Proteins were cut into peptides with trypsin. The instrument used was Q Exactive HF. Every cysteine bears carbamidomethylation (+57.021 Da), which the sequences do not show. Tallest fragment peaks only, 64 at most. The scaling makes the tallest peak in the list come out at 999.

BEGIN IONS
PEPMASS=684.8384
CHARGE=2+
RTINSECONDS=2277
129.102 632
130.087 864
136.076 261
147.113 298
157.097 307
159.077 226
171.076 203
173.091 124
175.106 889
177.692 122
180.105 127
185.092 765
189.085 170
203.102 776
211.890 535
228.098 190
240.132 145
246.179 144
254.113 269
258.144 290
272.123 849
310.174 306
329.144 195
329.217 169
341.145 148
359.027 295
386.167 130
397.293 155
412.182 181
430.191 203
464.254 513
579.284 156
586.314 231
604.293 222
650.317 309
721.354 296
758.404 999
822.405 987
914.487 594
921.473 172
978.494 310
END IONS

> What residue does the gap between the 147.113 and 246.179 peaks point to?
A difference of 99.066 is observed; it matches valine (V), residue mass 99.068.

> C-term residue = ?
K, that is, lysine.

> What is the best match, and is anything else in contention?
* TTSTGVTAADAM(+15.99)VK, probability 0.99

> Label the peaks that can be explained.
129.102  y1-H2O
130.087  y1-NH3
147.113  y1
157.097  int. GV
159.077  int. TG
171.076  int. TS-H2O
173.091  int. TA
175.106  a2
185.092  b2-H2O
189.085  int. TS
203.102  b2
240.132  int. TGV-H2O
246.179  y2
258.144  int. TGV
272.123  b3-H2O
329.144  int. AADA
329.217  y3-CH4SO
430.191  b5-H2O
464.254  y4
579.284  y5
586.314  y6-CH4SO
650.317  y6
721.354  y7
758.404  y8-CH4SO
822.405  y8
914.487  y10-CH4SO
921.473  y9
978.494  y10

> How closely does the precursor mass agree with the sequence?
Compared with the calculated m/z (684.8374), the error amounts to +1.5 ppm.